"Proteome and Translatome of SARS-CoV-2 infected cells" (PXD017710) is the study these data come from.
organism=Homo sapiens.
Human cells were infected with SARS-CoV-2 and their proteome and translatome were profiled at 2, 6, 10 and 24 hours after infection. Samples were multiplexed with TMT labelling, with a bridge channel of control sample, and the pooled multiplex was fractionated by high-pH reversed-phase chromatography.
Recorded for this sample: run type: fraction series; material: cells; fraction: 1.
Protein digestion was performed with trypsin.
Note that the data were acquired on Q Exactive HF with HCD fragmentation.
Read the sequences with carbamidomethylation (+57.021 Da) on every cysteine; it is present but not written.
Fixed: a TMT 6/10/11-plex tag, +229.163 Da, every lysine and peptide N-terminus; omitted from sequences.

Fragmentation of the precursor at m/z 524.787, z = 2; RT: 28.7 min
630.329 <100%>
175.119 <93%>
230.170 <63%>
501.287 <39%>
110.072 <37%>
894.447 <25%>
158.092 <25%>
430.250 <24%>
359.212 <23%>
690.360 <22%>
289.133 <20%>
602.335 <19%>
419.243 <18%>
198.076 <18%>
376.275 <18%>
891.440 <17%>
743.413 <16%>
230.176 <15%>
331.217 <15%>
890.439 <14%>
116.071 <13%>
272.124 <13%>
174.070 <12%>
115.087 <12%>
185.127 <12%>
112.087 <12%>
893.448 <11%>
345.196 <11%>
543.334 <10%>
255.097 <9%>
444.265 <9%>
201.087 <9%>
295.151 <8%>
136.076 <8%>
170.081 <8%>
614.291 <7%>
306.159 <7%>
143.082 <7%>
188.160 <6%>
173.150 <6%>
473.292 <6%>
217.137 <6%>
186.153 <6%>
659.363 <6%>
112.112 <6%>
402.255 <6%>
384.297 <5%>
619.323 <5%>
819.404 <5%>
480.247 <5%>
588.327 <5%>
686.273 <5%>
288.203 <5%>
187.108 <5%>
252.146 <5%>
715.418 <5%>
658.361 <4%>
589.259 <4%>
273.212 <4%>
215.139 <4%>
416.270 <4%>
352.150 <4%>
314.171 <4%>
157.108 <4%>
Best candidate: EAAEIMR - near certain, 99%
Modified residues: only the fixed ones
Chemical formula: C41[13C]4H78N11[15N]O14S
Calculated mass: 1047.5586 Da
Cleavages seen: 6 of 6
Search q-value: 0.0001
Protein: MAP kinase-activated protein kinase 3 (MAPKAPK3, Q16644)
Protein positions: 142-148
Protein's organism: Homo sapiens
Observed mass: 1047.559 Da
Order not fixed by the main ion series: none
Assignments: immonium R-NH3 at 112.09 | int AA-CO at 115.09 | int AA at 143.08 | y1-H2O at 157.11 | y1-NH3 at 158.09 | y1 at 175.12 | int AE at 201.09 | intact tag at 230.17 | int AAE at 272.12 | y2-NH3 at 289.13 | y2 at 306.16 | int AEI at 314.17 | a1 at 331.22 | b1 at 359.21 | a2 at 402.26 | y3 at 419.24 | b2 at 430.25 | a3 at 473.29 | b3 at 501.29 | a4 at 602.34 | y5 at 619.32 | b4 at 630.33 | y6 at 690.36 | a5 at 715.42 | b5 at 743.41